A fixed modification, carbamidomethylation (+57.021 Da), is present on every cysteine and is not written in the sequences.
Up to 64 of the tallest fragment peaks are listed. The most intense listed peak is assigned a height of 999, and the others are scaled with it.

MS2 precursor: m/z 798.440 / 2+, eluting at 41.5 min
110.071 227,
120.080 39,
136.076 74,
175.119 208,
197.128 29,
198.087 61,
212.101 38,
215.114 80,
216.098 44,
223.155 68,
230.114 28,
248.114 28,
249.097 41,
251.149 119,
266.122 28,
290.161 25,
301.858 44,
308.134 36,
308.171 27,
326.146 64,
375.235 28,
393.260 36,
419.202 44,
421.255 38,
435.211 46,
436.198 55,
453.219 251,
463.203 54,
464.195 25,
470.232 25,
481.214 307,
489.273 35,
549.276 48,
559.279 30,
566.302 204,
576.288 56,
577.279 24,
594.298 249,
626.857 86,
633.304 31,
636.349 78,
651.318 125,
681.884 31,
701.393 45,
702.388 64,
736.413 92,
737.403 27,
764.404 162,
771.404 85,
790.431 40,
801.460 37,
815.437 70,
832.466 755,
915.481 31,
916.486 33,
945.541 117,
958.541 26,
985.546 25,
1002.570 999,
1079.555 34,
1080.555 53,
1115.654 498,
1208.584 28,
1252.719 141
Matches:
  GGTQHLGLPVFNTVR (99%)
Calculated mass: 1594.8580 Da | Intensity explained: 81% | Bonds covered: 10 of 14 | Measured neutral mass: 1594.865 Da | Order taken from the database: G1-T3, P9-V10, T13-V14
Identified fragments:
110.071  Imm-H
120.080  Imm-F
175.119  y1
197.128  internal PV
198.087  b3-H2O
212.101  internal TQ-H2O
216.098  b3
223.155  internal HL-CO
230.114  internal TQ
251.149  internal HL
266.122  internal QH
308.171  internal HLG
326.146  b4-H2O
375.235  y3
421.255  internal HLGL
453.219  a5
463.203  b5-H2O
481.214  b5
489.273  y4
566.302  a6
576.288  b6-H2O
594.298  b6
626.857  y11++
633.304  b7-H2O
636.349  y5
651.318  b7
681.884  y12-H2O++
736.413  a8
764.404  b8
815.437  y7-NH3
832.466  y7
985.546  y9-NH3
1002.570  y9
1115.654  y10
1252.719  y11

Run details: Digestion enzyme: trypsin. The mass spectrometer used was Q Exactive, with HCD as the fragmentation method.